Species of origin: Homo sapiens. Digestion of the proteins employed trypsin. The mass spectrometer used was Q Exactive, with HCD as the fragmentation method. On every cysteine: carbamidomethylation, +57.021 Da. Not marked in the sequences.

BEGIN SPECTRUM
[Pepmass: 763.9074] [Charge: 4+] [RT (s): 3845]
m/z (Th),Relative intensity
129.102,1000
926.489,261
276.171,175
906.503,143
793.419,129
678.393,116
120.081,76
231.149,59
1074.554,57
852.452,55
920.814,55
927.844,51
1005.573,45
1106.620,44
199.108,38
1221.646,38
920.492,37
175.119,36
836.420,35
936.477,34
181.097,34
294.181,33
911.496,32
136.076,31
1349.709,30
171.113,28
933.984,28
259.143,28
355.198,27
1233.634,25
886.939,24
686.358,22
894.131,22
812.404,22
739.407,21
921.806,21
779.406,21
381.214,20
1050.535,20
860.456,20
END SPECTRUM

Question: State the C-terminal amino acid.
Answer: That is arginine (R).

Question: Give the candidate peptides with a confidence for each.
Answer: {"FKPTLSQQQKYPEKQDTVIDGSFIVR": "almost certain"}

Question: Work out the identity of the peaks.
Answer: 926.489 y24^3, 276.171 b2, 906.503 y8, 793.419 y7, 678.393 y6, 120.081 F immonium, 852.452 b14^2, 1005.573 y9, 1106.620 y10, 199.108 int. PT, 1221.646 y11, 175.119 y1, 181.097 int. PT-H2O, 294.181 b5^2, 136.076 Y immonium, 1349.709 b11, 171.113 int. PT-CO, 933.984 y16^2, 259.143 b2-NH3, 355.198 int. PEK, 1233.634 y21^2, 894.131 y23^3, 739.407 y13^2, 779.406 b13-H2O^2, 860.456 y22^3

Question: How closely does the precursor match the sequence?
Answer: The calculated m/z equals 763.9080; accordingly, the error equals -0.8 ppm.

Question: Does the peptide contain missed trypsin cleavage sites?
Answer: 2, C-terminal to K10 and K14.